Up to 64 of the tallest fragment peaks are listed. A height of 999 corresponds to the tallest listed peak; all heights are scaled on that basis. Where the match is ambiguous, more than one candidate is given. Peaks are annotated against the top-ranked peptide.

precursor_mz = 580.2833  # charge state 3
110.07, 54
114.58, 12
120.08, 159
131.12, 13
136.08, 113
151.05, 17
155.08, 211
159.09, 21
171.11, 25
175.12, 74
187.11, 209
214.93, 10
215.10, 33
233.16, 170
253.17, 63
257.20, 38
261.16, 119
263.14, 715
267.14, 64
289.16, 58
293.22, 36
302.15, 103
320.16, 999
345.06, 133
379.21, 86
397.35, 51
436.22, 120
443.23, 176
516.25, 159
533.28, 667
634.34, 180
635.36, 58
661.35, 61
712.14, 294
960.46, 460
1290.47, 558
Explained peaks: 533.28 -> y4; 960.46 -> y7; 187.11 -> a2; 634.34 -> y5; 516.25 -> y4-NH3; 120.08 -> imm(F); 436.22 -> y3; 136.08 -> imm(Y); 379.21 -> int(LQH); 175.12 -> y1; 267.14 -> y4++; 289.16 -> y2; 110.07 -> imm(H); 215.10 -> b2; 159.09 -> imm(W)
Peptide candidates:
#1 DVLQHWYYTPFNR (prob. 99%)
Chemical formula: C83H111N21O21 | Calculated monoisotopic mass: 1737.8263 Da | Cleavages seen: 7 of 12 | Stretches of unproven order: D1-V2, L3-W6

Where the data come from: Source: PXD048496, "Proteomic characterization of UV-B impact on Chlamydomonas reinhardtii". This one is from Chlamydomonas reinhardtii. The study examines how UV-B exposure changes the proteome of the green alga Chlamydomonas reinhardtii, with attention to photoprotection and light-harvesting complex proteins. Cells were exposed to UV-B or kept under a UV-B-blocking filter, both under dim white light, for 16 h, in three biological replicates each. The peptides result from digestion with trypsin. Instrument: Q Exactive HF.